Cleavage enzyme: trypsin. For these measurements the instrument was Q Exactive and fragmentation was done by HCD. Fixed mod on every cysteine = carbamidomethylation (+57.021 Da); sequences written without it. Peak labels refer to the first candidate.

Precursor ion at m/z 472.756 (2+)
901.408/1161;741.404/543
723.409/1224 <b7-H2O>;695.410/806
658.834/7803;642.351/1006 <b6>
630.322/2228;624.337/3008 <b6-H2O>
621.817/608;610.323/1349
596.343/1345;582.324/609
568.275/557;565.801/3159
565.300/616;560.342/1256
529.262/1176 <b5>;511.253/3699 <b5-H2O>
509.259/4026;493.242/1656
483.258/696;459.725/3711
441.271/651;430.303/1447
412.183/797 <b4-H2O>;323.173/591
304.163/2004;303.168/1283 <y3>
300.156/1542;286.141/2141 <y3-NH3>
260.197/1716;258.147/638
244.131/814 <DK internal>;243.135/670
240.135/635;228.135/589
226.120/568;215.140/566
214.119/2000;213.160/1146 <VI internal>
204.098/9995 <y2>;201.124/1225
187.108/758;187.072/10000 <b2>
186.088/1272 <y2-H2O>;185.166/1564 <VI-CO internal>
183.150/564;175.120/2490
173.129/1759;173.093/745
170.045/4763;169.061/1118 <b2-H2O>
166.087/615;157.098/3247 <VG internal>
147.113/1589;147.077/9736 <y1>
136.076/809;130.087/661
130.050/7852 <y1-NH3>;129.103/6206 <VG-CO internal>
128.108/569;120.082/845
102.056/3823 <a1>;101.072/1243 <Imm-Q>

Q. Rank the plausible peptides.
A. EGDKVIVGQ (99%)

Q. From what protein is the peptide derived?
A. Small ribosomal subunit protein uS17 N-terminal domain-containing protein (AXG93_4003s1220, A0A176W922), residues 120 to 128; the same sequence is also encoded elsewhere (other genes: 1).

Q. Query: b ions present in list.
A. b2, b5 and b6.